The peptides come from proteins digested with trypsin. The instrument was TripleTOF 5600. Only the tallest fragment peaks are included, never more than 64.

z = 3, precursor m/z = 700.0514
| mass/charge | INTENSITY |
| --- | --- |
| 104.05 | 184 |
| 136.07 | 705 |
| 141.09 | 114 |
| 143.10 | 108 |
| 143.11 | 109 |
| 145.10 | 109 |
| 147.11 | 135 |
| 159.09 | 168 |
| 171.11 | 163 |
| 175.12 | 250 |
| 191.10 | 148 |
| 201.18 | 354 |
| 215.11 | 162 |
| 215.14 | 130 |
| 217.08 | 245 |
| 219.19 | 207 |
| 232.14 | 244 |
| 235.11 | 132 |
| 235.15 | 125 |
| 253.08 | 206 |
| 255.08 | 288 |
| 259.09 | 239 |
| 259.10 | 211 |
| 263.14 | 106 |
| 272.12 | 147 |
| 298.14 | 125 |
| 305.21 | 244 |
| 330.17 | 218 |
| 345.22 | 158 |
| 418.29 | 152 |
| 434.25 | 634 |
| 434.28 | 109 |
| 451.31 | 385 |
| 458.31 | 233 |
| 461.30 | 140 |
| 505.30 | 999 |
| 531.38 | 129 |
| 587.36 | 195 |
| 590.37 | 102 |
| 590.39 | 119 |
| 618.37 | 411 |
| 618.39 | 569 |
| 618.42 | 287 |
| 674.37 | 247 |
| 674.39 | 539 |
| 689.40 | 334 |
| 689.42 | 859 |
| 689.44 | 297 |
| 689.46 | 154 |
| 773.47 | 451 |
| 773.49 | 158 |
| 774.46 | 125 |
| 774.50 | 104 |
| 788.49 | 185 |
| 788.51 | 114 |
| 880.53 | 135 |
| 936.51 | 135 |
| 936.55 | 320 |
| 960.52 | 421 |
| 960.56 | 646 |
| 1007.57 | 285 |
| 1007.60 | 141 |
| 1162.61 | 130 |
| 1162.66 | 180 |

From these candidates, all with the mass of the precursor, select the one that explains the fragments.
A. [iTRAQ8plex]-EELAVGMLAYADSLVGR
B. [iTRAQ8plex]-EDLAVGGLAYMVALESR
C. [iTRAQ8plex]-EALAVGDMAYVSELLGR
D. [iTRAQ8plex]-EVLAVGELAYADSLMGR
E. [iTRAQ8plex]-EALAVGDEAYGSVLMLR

Option: C; peptide: [iTRAQ8plex]-EALAVGDMAYVSELLGR.

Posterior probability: 99%
Fragment ions: 175.12 (y1+); 215.11 (y2-NH3+); 232.14 (y2+); 272.12 (int. VGD); 330.17 (int. SEL); 345.22 (y3+); 434.25 (b1+); 458.31 (y4+); 505.30 (b2+); 587.36 (y5+); 590.39 (a3+); 618.37 (b3+); 674.39 (y6+); 689.42 (b4+); 788.49 (b5+); 936.51 (y8+); 960.52 (b7+); 1007.57 (y9+); 1162.61 (b9+)